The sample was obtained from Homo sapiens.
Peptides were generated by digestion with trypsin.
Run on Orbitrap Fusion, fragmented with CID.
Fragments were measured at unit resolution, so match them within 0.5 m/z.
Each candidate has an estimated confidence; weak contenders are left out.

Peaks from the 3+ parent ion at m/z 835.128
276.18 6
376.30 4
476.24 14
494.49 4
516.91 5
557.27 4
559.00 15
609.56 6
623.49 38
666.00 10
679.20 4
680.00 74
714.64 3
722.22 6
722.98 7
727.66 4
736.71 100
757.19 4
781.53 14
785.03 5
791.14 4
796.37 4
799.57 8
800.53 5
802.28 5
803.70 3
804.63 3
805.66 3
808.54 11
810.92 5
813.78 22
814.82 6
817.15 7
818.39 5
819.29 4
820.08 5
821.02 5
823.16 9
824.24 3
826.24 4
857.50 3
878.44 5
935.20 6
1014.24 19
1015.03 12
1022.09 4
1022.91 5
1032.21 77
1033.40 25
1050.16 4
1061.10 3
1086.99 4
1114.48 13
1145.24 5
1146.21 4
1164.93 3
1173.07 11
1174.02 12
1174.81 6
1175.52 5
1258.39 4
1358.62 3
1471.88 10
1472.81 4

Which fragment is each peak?
y2 +TR: 276.18
y4 +AE: 476.24
y8: 878.44
y10 +PG: 1032.21
y10^2+: 516.91
y18^2+: 1086.99
b5^2+: 494.49
b6^2+ +E: 559.00
b7^2+ +E: 623.49
b8 +L: 1358.62
b8^2+: 680.00
b9 +L: 1471.88
b9^2+: 736.71
b10^2+ +P: 785.03
b11^2+ +G: 813.78
b16^2+: 1050.16
b17^2+ +E: 1114.48
y10 13C: 1033.40
b9 13C: 1472.81

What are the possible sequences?
[+229.1629]-TEGK[+229.1629]IEELLPGSSIDAETR [99%]

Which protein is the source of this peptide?
Serpin B9 (SERPINB9, P50453), residues 140 to 158.

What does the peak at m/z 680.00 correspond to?
The m/z 680.00 peak is b8^2+, meaning the first 8 residues (TEGKIEEL), charge 2+.